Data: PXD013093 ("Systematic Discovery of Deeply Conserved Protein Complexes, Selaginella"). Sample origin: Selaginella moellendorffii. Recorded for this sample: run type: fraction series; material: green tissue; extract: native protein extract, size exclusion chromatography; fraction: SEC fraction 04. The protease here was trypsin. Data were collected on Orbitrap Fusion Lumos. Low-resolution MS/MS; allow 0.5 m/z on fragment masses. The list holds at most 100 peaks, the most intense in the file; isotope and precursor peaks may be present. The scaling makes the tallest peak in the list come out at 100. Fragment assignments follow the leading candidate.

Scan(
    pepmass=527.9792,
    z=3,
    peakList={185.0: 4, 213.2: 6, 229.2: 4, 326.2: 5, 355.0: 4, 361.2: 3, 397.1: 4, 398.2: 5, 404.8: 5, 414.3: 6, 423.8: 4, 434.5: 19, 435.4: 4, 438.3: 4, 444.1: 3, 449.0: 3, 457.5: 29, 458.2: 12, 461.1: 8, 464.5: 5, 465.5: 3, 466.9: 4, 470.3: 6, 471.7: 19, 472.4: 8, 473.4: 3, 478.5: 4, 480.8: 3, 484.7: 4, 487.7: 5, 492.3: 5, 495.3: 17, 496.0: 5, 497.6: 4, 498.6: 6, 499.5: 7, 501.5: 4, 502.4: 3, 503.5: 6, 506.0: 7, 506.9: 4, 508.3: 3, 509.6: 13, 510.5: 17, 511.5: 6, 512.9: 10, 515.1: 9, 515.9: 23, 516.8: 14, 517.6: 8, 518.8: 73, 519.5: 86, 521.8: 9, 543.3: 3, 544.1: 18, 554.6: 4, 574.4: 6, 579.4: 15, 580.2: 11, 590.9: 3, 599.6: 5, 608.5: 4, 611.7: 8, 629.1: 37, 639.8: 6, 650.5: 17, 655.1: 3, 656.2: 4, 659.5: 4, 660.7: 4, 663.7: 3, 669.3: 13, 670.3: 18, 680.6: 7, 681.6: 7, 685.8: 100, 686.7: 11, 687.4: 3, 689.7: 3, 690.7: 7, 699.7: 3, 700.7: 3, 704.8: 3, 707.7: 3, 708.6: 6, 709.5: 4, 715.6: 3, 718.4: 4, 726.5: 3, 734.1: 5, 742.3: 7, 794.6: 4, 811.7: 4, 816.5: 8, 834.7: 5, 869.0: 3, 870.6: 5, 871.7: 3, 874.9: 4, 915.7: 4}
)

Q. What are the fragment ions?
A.
361.2  y3+ +GER
544.1  y9++
579.4  y10++ +A
629.1  y11++ +V
685.8  y12++ +I
457.5  y12+++
495.3  y13+++ +I
213.2  b2+ +VI
326.2  b3+ +I

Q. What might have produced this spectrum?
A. VIIVAHQLPLHGER, 99%

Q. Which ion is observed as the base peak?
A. Ion y12++ is the peak at m/z 685.8: the last 12 residues (IVAHQLPLHGER), charge 2+.

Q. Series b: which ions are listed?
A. b2 and b3.

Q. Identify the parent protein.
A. alpha,alpha-trehalose-phosphate synthase (UDP-forming) (TPS4, D8T0H9), residues 60 to 73.